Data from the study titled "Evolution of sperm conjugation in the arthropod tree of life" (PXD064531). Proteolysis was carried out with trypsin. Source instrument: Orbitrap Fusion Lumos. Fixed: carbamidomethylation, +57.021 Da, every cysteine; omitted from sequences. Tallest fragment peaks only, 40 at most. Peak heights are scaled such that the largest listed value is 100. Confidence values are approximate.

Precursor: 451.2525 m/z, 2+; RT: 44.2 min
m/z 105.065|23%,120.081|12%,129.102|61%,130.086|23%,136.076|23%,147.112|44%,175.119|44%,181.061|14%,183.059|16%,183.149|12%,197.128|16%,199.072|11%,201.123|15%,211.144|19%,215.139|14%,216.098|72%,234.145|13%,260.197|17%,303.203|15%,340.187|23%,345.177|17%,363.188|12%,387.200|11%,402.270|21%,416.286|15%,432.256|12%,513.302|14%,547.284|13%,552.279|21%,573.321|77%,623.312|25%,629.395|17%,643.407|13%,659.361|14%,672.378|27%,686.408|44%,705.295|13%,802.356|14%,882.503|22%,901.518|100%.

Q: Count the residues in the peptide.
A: The peptide is 8 residues long.

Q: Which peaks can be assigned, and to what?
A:
129.102  y1-H2O
130.086  y1-NH3
147.112  y1
199.072  b2-NH3
216.098  b2
234.145  y2
340.187  int PLE
345.177  y3-H2O
363.188  y3
573.321  y5
686.408  y6

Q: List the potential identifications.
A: SQLPLESK
Estimated confidence: 99%

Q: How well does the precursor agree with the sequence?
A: The calculated m/z comes out at 451.2531, for an error of -1.3 ppm.

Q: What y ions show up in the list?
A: y1, y2, y3, y5 and y6.

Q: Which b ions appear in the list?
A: b2.